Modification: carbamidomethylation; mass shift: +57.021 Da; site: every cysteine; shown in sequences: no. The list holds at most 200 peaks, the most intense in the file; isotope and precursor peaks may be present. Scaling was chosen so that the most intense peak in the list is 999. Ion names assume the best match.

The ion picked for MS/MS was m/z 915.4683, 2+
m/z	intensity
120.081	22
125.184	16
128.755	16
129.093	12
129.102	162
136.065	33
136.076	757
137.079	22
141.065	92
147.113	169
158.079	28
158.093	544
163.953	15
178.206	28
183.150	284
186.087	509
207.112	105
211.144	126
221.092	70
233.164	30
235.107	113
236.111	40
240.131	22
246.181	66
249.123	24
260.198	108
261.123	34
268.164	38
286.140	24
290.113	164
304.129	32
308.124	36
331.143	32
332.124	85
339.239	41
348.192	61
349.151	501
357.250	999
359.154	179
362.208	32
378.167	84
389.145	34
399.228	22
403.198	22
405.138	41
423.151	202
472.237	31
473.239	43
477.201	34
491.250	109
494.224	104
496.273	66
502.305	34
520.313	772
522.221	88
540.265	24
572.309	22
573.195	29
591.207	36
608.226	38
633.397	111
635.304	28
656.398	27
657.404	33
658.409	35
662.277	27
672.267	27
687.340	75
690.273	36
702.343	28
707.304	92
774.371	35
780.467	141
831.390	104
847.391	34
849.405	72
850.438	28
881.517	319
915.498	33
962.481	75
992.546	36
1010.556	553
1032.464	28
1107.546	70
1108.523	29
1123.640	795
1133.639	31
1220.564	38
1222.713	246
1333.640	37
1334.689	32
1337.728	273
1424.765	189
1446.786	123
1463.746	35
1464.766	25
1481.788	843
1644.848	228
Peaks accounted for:
147.113 → y1 +K
260.198 → y2 +L
357.250 → y3 +P
520.313 → y4 +Y
633.397 → y5 +I
780.467 → y6 +F
881.517 → y7 +T
1010.556 → y8 +E
1123.640 → y9 +I
1222.713 → y10 +V
1337.728 → y11 +D
1424.765 → y12 +S
1481.788 → y13 +G
1644.848 → y14 +Y
186.087 → b2 +NA
349.151 → b3 +Y
608.226 → b6 +GSD
707.304 → b7 +V
129.102 → y1-H2O
339.239 → y3-H2O
502.305 → y4-H2O
992.546 → y8-H2O
331.143 → b3-H2O
332.124 → b3-NH3
389.145 → b4-NH3
591.207 → b6-NH3
690.273 → b7-NH3
1032.464 → b10-H2O
158.093 → a2
183.150 → internal PL-CO
207.112 → internal AY-CO
211.144 → internal PL
221.092 → internal YG
235.107 → internal AY
249.123 → internal TF
261.123 → internal YP
290.113 → internal YGS-H2O
308.124 → internal YGS
359.154 → internal GSDV
362.208 → internal TFI
378.167 → internal ETF
423.151 → internal YGSD
491.250 → internal IETF
120.081 → immonium F
136.076 → immonium Y
137.079 → immonium Y isotope
236.111 → internal AY isotope
Candidate peptides:
1. NAYGSDVIETFIYPLK - 0.99
Theoretical neutral mass: 1828.9247 Da
Share of listed intensity explained: 83%
Precursor neutral mass: 1828.922 Da
Residues the ladder does not order: N1-A2

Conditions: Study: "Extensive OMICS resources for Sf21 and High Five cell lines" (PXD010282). The study covers Spodoptera frugiperda and Trichoplusia ni. Sample conditions: strain: High Five; material: cells; extract: tryptic peptides, high pH reversed-phase prefractionated; method: MaxQuant Andromeda peak list, HCD FTMS. Peptides were produced with trypsin as the protease. These are deconvoluted peaks, so an ion of higher charge, the precursor included, can appear at its 1+ m/z.